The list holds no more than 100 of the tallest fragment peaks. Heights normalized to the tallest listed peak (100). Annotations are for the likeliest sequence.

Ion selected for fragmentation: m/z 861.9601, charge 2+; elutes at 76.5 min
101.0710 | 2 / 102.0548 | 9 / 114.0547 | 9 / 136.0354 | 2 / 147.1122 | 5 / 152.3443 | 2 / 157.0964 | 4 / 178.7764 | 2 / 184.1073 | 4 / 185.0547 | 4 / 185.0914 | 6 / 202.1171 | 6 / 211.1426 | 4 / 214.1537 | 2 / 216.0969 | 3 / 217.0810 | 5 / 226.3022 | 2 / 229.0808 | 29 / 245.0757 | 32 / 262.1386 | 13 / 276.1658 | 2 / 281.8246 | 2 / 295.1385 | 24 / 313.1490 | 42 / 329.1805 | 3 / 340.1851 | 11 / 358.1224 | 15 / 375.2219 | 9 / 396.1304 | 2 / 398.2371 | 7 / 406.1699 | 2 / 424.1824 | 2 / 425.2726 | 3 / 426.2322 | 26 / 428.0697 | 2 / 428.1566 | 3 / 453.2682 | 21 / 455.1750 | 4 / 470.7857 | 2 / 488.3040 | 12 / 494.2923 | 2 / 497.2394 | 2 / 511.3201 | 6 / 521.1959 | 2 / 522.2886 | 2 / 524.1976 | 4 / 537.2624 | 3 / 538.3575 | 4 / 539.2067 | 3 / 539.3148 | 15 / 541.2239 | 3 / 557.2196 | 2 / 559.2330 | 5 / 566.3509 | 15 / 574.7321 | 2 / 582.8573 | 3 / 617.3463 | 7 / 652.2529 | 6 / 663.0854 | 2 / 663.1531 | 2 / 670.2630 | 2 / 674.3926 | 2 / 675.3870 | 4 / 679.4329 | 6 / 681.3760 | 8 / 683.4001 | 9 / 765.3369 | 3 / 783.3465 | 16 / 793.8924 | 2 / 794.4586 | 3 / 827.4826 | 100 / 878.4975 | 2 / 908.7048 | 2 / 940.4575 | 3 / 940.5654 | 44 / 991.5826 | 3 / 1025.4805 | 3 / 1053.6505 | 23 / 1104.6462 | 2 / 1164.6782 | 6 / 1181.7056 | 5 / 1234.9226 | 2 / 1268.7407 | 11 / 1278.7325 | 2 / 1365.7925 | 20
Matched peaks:
mz,ion
827.4826,y7
940.5654,y8
313.1490,internal PSQ
245.0757,internal DE
229.0808,b2
426.2322,internal PSQL
295.1385,internal PSQ-18
1053.6505,y9
453.2682,internal LPLE
1365.7925,y12
783.3465,b7
358.1224,b3
539.3148,internal PSQLL
566.3509,internal PLELI
262.1386,y2
488.3040,y4
340.1851,internal PLE
1268.7407,y11
102.0548,E immonium
375.2219,y3
114.0547,b1
683.4001,y12^2+
681.3760,internal PLELID
617.3463,y5
652.2529,b6-18
1164.6782,y10-17
185.0914,internal PS
217.0810,internal DE-28
1181.7056,y10
147.1122,y1
157.0964,internal PS-28
455.1750,b4
524.1976,b5-18
211.1426,internal LP
216.0969,internal SQ
329.1805,internal SQL
765.3369,b7-18
670.2630,b6
101.0710,Q immonium
674.3926,y12-18^2+
470.7857,y8^2+
Interpretation: [+42.0106]-ADEPSQLLPLELIDK
Estimated probability: 99%
Modified residues: acetylation on the N-terminus | Monoisotopic mass: 1721.9087 Da | Error: -1.8 ppm | Cleavages seen: 13 of 14 | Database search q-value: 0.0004 | Protein: U6 snRNA-associated Sm-like protein LSm5 (LOC116305989, A0A6P8J2I2) | Position in protein: 2-16 | Observed mass: 1721.906 Da

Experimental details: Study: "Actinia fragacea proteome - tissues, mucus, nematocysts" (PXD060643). The specimen is from Actinia fragacea. Proteolysis was carried out with trypsin. Spectra were acquired on Q Exactive HF.